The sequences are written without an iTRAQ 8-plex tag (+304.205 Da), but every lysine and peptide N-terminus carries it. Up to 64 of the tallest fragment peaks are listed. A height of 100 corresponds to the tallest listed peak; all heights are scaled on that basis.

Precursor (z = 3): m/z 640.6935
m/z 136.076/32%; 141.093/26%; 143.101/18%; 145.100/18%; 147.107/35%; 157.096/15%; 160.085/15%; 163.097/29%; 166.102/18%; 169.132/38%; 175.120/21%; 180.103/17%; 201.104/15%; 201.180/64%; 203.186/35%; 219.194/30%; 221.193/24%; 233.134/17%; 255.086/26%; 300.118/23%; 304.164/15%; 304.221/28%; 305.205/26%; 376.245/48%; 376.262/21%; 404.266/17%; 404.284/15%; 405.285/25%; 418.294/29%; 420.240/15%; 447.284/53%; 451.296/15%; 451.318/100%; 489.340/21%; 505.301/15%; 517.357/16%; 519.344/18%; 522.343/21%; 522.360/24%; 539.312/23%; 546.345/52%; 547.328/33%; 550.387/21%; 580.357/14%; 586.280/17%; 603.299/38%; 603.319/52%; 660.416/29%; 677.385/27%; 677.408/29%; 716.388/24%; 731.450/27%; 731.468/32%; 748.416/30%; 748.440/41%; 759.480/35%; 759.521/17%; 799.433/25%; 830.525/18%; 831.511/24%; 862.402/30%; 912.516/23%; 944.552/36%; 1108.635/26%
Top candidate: AAVMAPVLM[Oxidation]IPTTER
Posterior probability: 0.90
PTMs: oxidation on M9
Elemental formula: C77[13C]7H146N21[15N]O24S2
Precursor mass error: +3.1 ppm
Intensity explained: 25%
Precursor neutral mass: 1919.059 Da
Order taken from the database: P6-V7, L8-M9, P11-T13
Assigned peaks: y1 = 175.120, y2 = 304.164, y5 = 603.319, y6 = 716.388, b1 = 376.245, b2 = 447.284, b3 = 546.345, b4 = 677.385, b5 = 748.440, b7 = 944.552, y5-NH3 = 586.280, y8-CH4SO = 912.516, y10-CH4SO = 1108.635

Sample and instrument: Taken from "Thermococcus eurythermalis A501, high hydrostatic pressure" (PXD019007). The material is from Thermococcus eurythermalis. The digesting enzyme was trypsin. MS used: TripleTOF 5600.